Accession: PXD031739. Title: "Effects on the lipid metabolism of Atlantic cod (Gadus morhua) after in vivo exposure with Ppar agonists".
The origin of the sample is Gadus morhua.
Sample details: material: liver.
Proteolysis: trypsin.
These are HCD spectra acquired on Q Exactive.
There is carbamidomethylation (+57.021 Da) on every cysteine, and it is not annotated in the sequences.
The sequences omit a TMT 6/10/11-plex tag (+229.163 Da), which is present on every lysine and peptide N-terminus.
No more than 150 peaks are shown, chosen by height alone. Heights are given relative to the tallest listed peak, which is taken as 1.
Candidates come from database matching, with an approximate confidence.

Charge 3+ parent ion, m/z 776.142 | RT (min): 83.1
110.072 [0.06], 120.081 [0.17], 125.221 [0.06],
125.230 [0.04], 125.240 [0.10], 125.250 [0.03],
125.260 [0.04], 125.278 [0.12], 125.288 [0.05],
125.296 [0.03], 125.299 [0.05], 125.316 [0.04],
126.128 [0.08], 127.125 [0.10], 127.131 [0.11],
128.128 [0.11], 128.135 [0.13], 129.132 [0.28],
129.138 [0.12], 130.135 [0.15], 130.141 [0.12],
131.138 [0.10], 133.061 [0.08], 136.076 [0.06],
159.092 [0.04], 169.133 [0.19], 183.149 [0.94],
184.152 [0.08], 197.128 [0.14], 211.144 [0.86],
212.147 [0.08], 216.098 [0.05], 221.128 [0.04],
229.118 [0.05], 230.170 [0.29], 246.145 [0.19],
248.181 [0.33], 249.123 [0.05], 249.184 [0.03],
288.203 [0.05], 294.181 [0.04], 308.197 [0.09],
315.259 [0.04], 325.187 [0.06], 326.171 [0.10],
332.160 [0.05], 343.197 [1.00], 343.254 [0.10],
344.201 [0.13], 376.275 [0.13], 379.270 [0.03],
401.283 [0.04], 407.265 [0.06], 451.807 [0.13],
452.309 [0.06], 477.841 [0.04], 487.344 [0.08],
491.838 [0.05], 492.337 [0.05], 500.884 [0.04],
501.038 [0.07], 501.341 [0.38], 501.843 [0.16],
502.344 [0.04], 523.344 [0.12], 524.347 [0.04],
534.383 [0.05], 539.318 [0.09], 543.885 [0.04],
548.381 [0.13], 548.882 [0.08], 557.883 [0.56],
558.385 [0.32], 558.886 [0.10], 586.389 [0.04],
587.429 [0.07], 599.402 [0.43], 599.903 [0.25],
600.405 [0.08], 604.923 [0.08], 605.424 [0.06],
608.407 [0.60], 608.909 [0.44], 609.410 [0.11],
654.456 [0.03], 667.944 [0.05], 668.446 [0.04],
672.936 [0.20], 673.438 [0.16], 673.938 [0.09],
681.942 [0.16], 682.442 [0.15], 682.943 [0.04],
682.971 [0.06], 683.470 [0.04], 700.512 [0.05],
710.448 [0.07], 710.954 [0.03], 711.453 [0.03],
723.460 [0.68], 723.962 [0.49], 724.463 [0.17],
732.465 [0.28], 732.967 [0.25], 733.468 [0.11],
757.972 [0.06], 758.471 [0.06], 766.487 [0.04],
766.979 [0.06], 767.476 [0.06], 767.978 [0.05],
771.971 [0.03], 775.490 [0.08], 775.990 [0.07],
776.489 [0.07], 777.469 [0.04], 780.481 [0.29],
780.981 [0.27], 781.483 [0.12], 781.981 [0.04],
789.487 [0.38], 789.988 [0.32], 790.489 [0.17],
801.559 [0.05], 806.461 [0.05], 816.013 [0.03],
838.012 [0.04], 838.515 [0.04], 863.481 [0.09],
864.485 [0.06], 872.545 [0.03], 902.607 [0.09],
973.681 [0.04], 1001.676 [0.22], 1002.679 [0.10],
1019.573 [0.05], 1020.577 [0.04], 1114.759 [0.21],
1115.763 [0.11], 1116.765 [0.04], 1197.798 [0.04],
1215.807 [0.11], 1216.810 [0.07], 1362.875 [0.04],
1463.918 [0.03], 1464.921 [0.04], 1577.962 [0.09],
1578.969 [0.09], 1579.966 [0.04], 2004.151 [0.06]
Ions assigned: F immonium at 120.08 | tag reporter at 126.13 | tag reporter at 127.13 | tag reporter at 127.13 | tag reporter at 128.13 | tag reporter at 128.14 | tag reporter at 129.13 | tag reporter at 129.14 | tag reporter at 130.14 | tag reporter at 130.14 | tag reporter at 131.14 | y1 at 133.06 | PV-CO internal at 169.13 | PL-CO internal at 183.15 | PL-CO internal M+1 at 184.15 | PV internal at 197.13 | PL internal at 211.14 | PL internal M+1 at 212.15 | TN internal at 216.10 | TF-CO internal at 221.13 | y2-NH3 at 229.12 | intact tag at 230.17 | y2 at 246.15 | TF internal at 249.12 | PVP internal at 294.18 | PLP internal at 308.20 | y3-H2O at 325.19 | y3-NH3 at 326.17 | y3 at 343.20 | y3 M+1 at 344.20 | b3(2+) at 401.28 | PLPV internal at 407.27 | b4(2+) at 451.81 | b4(2+) M+1 at 452.31 | b5(2+) at 501.34 | b5(2+) M+1 at 501.84 | b5(2+) M+2 at 502.34 | y5 at 539.32 | b6(2+) at 557.88 | b6(2+) M+1 at 558.39 | b6(2+) M+2 at 558.89 | b1 at 587.43 | b7-H2O(2+) at 599.40 | b7-H2O(2+) M+1 at 599.90 | b7-H2O(2+) M+2 at 600.41 | b7(2+) at 608.41 | b7(2+) M+1 at 608.91 | b7(2+) M+2 at 609.41 | b8-H2O(2+) at 672.94 | b8-H2O(2+) M+1 at 673.44 | b8-H2O(2+) M+2 at 673.94 | b8(2+) at 681.94 | b8(2+) M+1 at 682.44 | b8(2+) M+2 at 682.94 | b2 at 700.51 | b9-H2O(2+) at 723.46 | b9-H2O(2+) M+1 at 723.96 | b9-H2O(2+) M+2 at 724.46 | b9(2+) at 732.47 | b9(2+) M+1 at 732.97 | b9(2+) M+2 at 733.47 | b10-H2O(2+) at 780.48 | b10-H2O(2+) M+1 at 780.98 | b10-H2O(2+) M+2 at 781.48 | b10-H2O(2+) M+3 at 781.98 | b10(2+) at 789.49 | b10(2+) M+1 at 789.99 | b10(2+) M+2 at 790.49 | b3 at 801.56 | b11(2+) at 838.01 | b11(2+) M+1 at 838.52 | b4 at 902.61 | a5 at 973.68 | b5 at 1001.68 | b5 M+1 at 1002.68 | b6 at 1114.76 | b6 M+1 at 1115.76 | b6 M+2 at 1116.77 | b7-H2O at 1197.80 | b7 at 1215.81 | b7 M+1 at 1216.81 | b8 at 1362.88 | b9 at 1463.92 | b9 M+1 at 1464.92 | b10 at 1577.96 | b10 M+1 at 1578.97 | b10 M+2 at 1579.97
Assignment: KITTVITFTNPLPVPLN
Match confidence: almost certain, 99%
Also possible: none
Mods: only the fixed ones
Chemical formula: C104[13C]8H186N22[15N]2O28
Matched intensity: 80%
Bonds covered: 15 of 16
Measured neutral mass: 2325.404 Da
Cleavage: one end was not made by the enzyme
Residues whose order the peaks leave open: P13-V14